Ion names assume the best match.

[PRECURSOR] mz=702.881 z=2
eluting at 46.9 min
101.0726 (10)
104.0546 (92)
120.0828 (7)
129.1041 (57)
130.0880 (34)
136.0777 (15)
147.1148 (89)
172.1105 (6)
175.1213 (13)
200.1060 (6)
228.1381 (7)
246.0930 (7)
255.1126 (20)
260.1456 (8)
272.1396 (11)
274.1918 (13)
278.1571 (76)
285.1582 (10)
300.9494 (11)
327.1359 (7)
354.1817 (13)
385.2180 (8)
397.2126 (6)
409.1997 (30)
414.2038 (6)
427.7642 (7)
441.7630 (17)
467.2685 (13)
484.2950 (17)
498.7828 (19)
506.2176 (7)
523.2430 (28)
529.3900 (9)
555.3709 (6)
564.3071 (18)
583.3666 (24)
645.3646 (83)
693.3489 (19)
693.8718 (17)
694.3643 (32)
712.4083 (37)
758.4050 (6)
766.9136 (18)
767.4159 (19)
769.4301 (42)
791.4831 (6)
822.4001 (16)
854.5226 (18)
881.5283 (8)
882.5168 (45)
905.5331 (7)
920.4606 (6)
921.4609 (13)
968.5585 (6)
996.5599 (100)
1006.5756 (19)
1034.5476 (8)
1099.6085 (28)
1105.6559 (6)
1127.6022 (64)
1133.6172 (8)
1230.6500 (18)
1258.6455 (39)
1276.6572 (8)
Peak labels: 147.11 [y1 +K]; 278.16 [y2 +M]; 409.20 [y3 +M]; 523.24 [y4 +N]; 693.35 [y6 +GI]; 822.40 [y7 +E]; 921.46 [y8 +V]; 1034.55 [y9 +I]; 1133.62 [y10 +V]; 645.36 [y11(2+) +R]; 272.14 [b2 +DR]; 484.30 [b4 +VI]; 583.37 [b5 +V]; 712.41 [b6 +E]; 769.43 [b7 +G]; 385.22 [b7(2+)]; 882.52 [b8 +I]; 441.76 [b8(2+)]; 996.56 [b9 +N]; 498.78 [b9(2+)]; 1127.60 [b10 +M]; 564.31 [b10(2+)]; 1258.65 [b11 +M]; 129.10 [y1-18]; 130.09 [y1-17]; 260.15 [y2-18]; 506.22 [y4-17]; 255.11 [b2-17]; 354.18 [b3-17]; 467.27 [b4-17]; 555.37 [a5]; 854.52 [a8]; 968.56 [a9]; 1099.61 [a10]; 1230.65 [a11]; 693.87 [prec-18(2+)]; 694.36 [prec-17(2+)]; 228.14 [int IN]; 246.09 [int NM]; 285.16 [int GIN]; 414.20 [int EGIN]; 104.05 [imm. M]
Leading candidate: DRVIVEGINMMK - very strong, 99%
Mods: none
Calculated monoisotopic mass: 1403.7265 Da
Matched intensity: 85%
Bonds covered: 11 of 11
Protein: Large ribosomal subunit protein uL24 (rplX, A0A2R7ZTV3)
Order taken from the database: none

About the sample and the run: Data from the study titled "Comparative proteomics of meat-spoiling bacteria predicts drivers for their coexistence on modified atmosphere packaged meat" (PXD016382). Sample details: material: bacterial cells; medium: meat simulation medium; time: exponential growth phase. Enzyme: trypsin. Peptides were fragmented with HCD and the spectra were recorded on Q Exactive HF-X.